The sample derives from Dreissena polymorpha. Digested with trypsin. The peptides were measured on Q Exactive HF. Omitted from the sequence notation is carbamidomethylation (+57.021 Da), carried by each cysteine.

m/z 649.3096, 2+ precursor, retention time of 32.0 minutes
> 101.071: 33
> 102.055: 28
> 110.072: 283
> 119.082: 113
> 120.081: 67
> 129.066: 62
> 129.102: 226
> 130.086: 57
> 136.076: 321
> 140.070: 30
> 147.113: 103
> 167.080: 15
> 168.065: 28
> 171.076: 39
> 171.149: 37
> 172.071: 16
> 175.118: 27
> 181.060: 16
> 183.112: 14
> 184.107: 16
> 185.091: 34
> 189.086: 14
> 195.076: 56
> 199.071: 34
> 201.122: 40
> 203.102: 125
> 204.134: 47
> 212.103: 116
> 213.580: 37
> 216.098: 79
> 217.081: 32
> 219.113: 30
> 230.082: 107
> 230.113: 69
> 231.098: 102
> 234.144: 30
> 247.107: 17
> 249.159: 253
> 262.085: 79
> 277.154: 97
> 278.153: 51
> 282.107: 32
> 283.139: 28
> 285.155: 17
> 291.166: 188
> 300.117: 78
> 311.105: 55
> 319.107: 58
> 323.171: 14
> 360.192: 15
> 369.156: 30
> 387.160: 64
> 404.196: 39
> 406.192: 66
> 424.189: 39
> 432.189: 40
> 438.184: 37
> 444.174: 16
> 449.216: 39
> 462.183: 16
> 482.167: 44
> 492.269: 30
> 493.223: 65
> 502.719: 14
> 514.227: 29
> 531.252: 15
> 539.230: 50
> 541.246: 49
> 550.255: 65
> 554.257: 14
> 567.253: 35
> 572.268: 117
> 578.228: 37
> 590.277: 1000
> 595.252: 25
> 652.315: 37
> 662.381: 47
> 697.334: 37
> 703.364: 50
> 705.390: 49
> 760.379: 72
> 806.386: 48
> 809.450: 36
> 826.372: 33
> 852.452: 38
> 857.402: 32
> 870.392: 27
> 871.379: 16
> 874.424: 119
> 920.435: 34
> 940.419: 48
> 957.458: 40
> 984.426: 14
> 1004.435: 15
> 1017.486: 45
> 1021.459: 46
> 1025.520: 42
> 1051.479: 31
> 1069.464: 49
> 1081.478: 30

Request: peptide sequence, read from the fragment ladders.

In neutral form, the 2+ precursor at m/z 649.3096 has a mass of 1296.605 Da.

y series, read from the C-terminus, beginning at water plus a proton (19.018):
y1 147.113: +128.095 = K
y2 204.134: +57.021 = G
y3 291.166: +87.032 = S
y4 406.192: +115.026 = D
y5 493.223: +87.031 = S
y6 590.277: +97.054 = P
y7 703.364: +113.087 = L/I
y8 760.379: +57.015 = G
y9 874.424: +114.045 = N
y10 1021.459: +147.035 = M(+15.99)
Going from the last y ion to the whole peptide (MH+): 276.15 = perhaps L/I + Y (order unknown)

b ions, from the N-terminus, starting at a proton (1.007):
b2 277.154: +276.147 = perhaps L/I + Y (order unknown)
b3 424.189: +147.035 = M(+15.99)
b5 595.252: +171.063 = perhaps G + N (order unknown)

Sequence with mass gaps: [276.147]M(+15.99)NGLPSDSGK. L is written for L/I.

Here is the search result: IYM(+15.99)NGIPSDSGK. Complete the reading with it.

276.147 Da is IY, whose residues add up to 276.147.
The whole peptide comes to 1296.602 Da, against 1296.605 measured.

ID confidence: near certain, 99%
Identified fragments: [(129.102, "y1-H2O+"), (130.086, "y1-NH3+"), (136.076, "immonium Y"), (147.113, "y1+"), (167.080, "internal PS-H2O"), (172.071, "internal NG"), (185.091, "internal PS"), (204.134, "y2+"), (249.159, "a2+"), (262.085, "internal M(+15.99)N"), (277.154, "b2+"), (282.107, "internal PSD-H2O"), (285.155, "internal NGI"), (291.166, "y3+"), (300.117, "internal PSD"), (311.105, "internal YM(+15.99)"), (319.107, "internal M(+15.99)NG"), (360.192, "b3-CH4SO+"), (406.192, "y4+"), (424.189, "b3+"), (432.189, "internal M(+15.99)NGI"), (444.174, "internal PSDSG"), (482.167, "internal YM(+15.99)NG"), (493.223, "y5+"), (502.719, "y10-NH3++"), (531.252, "b5-CH4SO+"), (572.268, "y6-H2O+"), (578.228, "b5-NH3+"), (590.277, "y6+"), (595.252, "b5+"), (703.364, "y7+"), (760.379, "y8+"), (857.402, "y9-NH3+"), (874.424, "y9+"), (957.458, "y10-CH4SO+"), (1004.435, "y10-NH3+"), (1021.459, "y10+")]
Likely interfering peptide: TNPNAM(+15.99)LTCMK, 2+, precursor 648.79. Ions: b2+ 216.098, y2+ 278.153, y3+ 438.184, y4+ 539.230, y5+ 652.315, y7+ 870.392, y8+ 984.426, y9+ 1081.478